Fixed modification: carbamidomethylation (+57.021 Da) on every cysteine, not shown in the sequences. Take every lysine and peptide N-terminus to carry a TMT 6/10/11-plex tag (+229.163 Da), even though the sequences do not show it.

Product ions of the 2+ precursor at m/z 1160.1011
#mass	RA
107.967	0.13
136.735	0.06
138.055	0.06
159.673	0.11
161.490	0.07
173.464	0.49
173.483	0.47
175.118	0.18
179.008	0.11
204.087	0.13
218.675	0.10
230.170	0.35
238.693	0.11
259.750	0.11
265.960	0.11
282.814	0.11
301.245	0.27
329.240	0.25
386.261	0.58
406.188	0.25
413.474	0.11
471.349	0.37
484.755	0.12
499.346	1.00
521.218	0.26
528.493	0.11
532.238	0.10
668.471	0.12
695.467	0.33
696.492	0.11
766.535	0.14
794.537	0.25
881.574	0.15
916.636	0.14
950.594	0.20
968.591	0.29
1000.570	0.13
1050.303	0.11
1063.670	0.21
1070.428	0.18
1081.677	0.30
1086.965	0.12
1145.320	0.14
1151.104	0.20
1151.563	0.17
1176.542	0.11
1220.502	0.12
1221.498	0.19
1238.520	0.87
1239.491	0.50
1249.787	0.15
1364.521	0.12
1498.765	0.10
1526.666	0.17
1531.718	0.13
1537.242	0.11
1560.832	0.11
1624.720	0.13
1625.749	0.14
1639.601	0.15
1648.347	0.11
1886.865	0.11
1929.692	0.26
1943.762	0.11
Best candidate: VGLPVVSSIPAP[Oxidation]YSADDCAR
Certainty: favoured
Precursor neutral mass: 2318.188 Da
Fragment annotation: b3 = 499.346; y11 = 1238.520; b2 = 386.261; a3 = 471.349; tag ion = 230.170; b5 = 695.467; b9 = 1081.677; b8 = 968.591; a1 = 301.245; y4 = 521.218; y3 = 406.188; b1 = 329.240; b6 = 794.537; b9-H2O = 1063.670; b8-H2O = 950.594; prec-H2O²⁺ = 1151.104; y11-NH3 = 1221.498; y9 = 1070.428; y1 = 175.118; prec-NH3²⁺ = 1151.563; b7 = 881.574; b11 = 1249.787; y15 = 1624.720; y11-H2O = 1220.502; int. PAP[Oxidation]YS = 532.238

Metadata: The sample derives from Chlamydomonas reinhardtii. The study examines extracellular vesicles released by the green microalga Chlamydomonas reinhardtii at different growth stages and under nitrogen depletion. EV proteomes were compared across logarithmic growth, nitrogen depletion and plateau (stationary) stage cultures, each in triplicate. Conditions of this sample: material: extracellular vesicles from culture medium. Digest: trypsin. Instrument: Orbitrap Fusion (fragmentation by HCD).